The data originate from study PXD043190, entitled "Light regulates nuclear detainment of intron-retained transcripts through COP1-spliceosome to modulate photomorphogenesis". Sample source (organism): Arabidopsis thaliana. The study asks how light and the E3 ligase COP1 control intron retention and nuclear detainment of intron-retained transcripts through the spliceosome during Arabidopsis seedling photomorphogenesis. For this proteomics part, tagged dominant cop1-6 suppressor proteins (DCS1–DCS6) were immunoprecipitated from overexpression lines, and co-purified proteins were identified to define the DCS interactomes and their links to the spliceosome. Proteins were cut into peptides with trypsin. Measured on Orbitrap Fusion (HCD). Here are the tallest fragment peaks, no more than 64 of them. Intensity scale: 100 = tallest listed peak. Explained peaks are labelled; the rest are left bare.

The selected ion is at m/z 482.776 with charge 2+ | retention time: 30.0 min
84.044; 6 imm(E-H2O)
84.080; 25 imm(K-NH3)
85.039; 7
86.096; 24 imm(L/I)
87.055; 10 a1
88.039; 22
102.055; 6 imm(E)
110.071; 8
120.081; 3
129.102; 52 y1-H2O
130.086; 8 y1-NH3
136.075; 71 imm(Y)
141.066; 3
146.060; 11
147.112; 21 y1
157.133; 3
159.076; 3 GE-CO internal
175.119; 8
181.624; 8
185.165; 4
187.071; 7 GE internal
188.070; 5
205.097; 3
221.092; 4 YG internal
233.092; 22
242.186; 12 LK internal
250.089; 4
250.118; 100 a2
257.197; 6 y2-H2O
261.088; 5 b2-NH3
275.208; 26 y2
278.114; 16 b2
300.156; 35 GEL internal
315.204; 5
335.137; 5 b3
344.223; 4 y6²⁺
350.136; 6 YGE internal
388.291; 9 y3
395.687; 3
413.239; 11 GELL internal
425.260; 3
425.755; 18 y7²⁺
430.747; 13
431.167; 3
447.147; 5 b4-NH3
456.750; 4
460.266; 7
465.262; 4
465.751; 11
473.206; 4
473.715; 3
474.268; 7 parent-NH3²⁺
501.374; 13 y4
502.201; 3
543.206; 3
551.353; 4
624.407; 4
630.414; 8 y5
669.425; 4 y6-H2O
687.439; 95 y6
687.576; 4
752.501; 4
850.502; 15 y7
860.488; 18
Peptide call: NYGELLKK (0.99)
PTMs: none; Monoisotopic mass: 963.5389 Da; Explained intensity: 75%; Bonds covered: 7 of 7; Neutral mass: 963.537 Da